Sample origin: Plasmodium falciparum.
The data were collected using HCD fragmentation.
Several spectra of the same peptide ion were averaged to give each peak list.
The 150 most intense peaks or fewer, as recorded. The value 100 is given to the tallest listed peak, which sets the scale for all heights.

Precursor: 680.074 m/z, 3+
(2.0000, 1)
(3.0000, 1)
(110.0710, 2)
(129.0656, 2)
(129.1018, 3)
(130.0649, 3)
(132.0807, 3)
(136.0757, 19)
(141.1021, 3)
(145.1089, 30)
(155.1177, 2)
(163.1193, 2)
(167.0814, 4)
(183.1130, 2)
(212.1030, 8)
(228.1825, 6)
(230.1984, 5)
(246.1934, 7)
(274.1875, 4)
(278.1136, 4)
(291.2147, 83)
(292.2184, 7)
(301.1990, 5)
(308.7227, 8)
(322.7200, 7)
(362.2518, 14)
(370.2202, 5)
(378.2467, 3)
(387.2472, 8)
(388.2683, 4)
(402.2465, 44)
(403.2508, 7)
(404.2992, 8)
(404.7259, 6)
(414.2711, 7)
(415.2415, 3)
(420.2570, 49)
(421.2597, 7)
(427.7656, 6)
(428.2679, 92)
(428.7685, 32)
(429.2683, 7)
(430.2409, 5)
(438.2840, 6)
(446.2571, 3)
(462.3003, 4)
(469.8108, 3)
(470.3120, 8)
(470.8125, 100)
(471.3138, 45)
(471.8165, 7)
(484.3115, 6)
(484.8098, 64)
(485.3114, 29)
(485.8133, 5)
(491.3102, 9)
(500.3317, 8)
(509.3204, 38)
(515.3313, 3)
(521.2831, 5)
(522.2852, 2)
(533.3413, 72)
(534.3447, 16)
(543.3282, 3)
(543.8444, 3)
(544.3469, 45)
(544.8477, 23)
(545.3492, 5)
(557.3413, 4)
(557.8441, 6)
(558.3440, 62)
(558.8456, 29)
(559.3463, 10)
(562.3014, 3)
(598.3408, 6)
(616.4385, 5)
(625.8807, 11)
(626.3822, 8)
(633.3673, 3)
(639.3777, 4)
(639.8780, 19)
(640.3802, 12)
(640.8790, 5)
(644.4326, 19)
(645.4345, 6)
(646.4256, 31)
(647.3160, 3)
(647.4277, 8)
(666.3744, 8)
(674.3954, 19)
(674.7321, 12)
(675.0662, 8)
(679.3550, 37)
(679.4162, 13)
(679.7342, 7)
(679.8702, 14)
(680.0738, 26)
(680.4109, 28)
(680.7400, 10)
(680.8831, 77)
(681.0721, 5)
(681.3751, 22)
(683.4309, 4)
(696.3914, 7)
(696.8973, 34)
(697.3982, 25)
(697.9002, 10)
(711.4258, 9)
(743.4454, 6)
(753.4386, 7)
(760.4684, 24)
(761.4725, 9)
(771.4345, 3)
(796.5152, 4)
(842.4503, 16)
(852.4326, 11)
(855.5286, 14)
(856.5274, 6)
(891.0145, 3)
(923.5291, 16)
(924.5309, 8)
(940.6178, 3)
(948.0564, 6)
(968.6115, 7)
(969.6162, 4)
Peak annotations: 291.2147 is y1 +K[iTRAQ4plex]; 420.2570 is y2 +E; 533.3413 is y3 +I; 646.4256 is y4 +L; 760.4684 is y5 +N; 923.5291 is y6 +Y; 891.0145 is y12++; 644.4326 is b3 +[iTRAQ4plex]-INK[iTRAQ4plex]; 322.7200 is b3++; 855.5286 is b5 +PN; 428.2679 is b5++; 968.6115 is b6 +I; 484.8098 is b6++; 558.3440 is b7++ +F; 639.8780 is b8++ +Y; 696.8973 is b9++ +N; 753.4386 is b10++ +L; 274.1875 is y1-NH3; 402.2465 is y2-H2O; 515.3313 is y3-H2O; 743.4454 is y5-NH3; 230.1984 is a1; 616.4385 is a3; 940.6178 is a6; 674.3954 is precursor-NH3+++; 680.0738 is precursor+++; 212.1030 is int PN; 278.1136 is int YN; 387.2472 is int NK[iTRAQ4plex]; 598.3408 is int NK[iTRAQ4plex]PN; 136.0757 is imm(Y); 145.1089 is whole tag; 292.2184 is y1 iso1; 403.2508 is y2-H2O iso1; 421.2597 is y2 iso1; 428.7685 is b5++ iso1; 429.2683 is b5++ iso2; 485.3114 is b6++ iso1; 485.8133 is b6++ iso2; 534.3447 is y3 iso1; 558.8456 is b7++ iso1; 559.3463 is b7++ iso2; 640.3802 is b8++ iso1; 640.8790 is b8++ iso2; 645.4345 is b3 iso1; 647.4277 is y4 iso1; 674.7321 is precursor-NH3+++ iso1; 675.0662 is precursor-NH3+++ iso2; 680.4109 is precursor+++ iso1; 680.7400 is precursor+++ iso2; 681.0721 is precursor+++ iso3; 697.3982 is b9++ iso1; 697.9002 is b9++ iso2; 761.4725 is y5 iso1; 856.5274 is b5 iso1; 924.5309 is y6 iso1; 969.6162 is b6 iso1
Plausible peptides:
#1 [iTRAQ4plex]-INK[iTRAQ4plex]PNIFYNLIEK[iTRAQ4plex] (0.99)
Modifications: an iTRAQ 4-plex tag on the N-terminus, an iTRAQ 4-plex tag on K3 and an iTRAQ 4-plex tag on K13; Theoretical neutral mass: 2037.1988 Da; Bonds covered: 10 of 12; Residues the ladder does not order: N2-K3, P4-N5